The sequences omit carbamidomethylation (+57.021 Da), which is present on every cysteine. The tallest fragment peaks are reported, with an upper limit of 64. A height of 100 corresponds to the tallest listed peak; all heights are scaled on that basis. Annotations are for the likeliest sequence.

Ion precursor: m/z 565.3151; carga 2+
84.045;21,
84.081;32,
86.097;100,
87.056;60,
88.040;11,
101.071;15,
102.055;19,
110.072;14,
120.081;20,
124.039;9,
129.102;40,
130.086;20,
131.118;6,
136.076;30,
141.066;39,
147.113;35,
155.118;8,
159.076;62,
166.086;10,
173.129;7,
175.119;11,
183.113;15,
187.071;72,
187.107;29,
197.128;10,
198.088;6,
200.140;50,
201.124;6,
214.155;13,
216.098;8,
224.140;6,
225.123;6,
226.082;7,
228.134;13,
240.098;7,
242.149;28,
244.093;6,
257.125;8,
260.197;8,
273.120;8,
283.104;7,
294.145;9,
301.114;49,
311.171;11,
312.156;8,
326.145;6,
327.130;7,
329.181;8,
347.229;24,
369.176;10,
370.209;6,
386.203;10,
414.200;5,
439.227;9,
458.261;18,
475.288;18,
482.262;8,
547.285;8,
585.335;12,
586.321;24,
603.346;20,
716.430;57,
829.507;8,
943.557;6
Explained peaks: 147.113 = y1 | 260.197 = y2 | 347.229 = y3 | 475.288 = y4 | 603.346 = y5 | 716.430 = y6 | 829.507 = y7 | 943.557 = y8 | 187.071 = b2 | 301.114 = b3 | 414.200 = b4 | 129.102 = y1-H2O | 130.086 = y1-NH3 | 458.261 = y4-NH3 | 585.335 = y5-H2O | 586.321 = y5-NH3 | 283.104 = b3-H2O | 159.076 = a2 | 273.120 = a3 | 386.203 = a4 | 173.129 = int(SL-CO) | 183.113 = int(SL-H2O) | 198.088 = int(QS-H2O) | 200.140 = int(NI-CO) | 201.124 = int(SL) | 214.155 = int(LQ-CO) | 216.098 = int(QS) | 226.082 = int(EN-H2O) | 228.134 = int(NI) | 242.149 = int(LQ) | 244.093 = int(EN) | 257.125 = int(QQ) | 311.171 = int(QSL-H2O) | 329.181 = int(QSL) | 370.209 = int(LQQ) | 84.045 = imm E-H2O | 84.081 = imm K-NH3 | 86.097 = imm L/I | 87.056 = imm N | 101.071 = imm Q | 102.055 = imm E
Rank 1: GENILQQSLK
Certainty: 99%
Not ruled out: n/a
Formula: C48H84N14O17
Theoretical neutral mass: 1128.6139 Da
Error: +1.6 ppm
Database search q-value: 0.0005
Protein's organism: Plasmodium falciparum
Order not shown by the fragments: G1-E2

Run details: In terms of species, the sample is from Plasmodium falciparum 3D7. Experimental condition: genotype: episomal PfRbx1-myc expression; treatment: Myc-Trap immunoprecipitation; extract: anti-Myc immunoprecipitate eluate. Enzymatic digestion was performed using trypsin. Fragmentation: HCD; instrument: Q Exactive HF.